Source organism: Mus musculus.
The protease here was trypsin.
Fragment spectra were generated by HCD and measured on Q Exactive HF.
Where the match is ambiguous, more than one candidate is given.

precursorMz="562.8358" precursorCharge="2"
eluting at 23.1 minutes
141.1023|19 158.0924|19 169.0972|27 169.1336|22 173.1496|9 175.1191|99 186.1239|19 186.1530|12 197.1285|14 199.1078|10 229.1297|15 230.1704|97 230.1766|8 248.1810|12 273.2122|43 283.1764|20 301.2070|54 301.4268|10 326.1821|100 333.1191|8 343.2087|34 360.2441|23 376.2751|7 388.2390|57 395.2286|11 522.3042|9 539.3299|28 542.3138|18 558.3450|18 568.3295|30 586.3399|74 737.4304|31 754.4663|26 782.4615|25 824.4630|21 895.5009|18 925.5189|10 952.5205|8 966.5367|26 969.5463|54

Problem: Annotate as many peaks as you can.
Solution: 175.1191: y1; 343.2087: y3; 539.3299: y5; 737.4304: y7; 824.4630: y8; 301.2070: b1; 388.2390: b2; 586.3399: b4; 782.4615: b6; 158.0924: y1-NH3; 229.1297: y2-NH3; 326.1821: y3-NH3; 522.3042: y5-NH3; 568.3295: b4-H2O; 273.2122: a1; 360.2441: a2; 558.3450: a4; 754.4663: a6; 141.1023: PA-CO internal; 169.0972: PA internal; 169.1336: PV-CO internal; 197.1285: PV internal; 199.1078: PT internal; 395.2286: PTPV internal; 230.1704: whole tag

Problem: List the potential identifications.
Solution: (+229.16)-ASPTPVPAR
Conf.: confident
Other possibilities: none

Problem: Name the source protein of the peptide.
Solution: Ciliary rootlet coiled-coil protein 2 (Crocc2, F6XLV1), residues 53 to 61.

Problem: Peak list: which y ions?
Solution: y1, y3, y5, y7 and y8.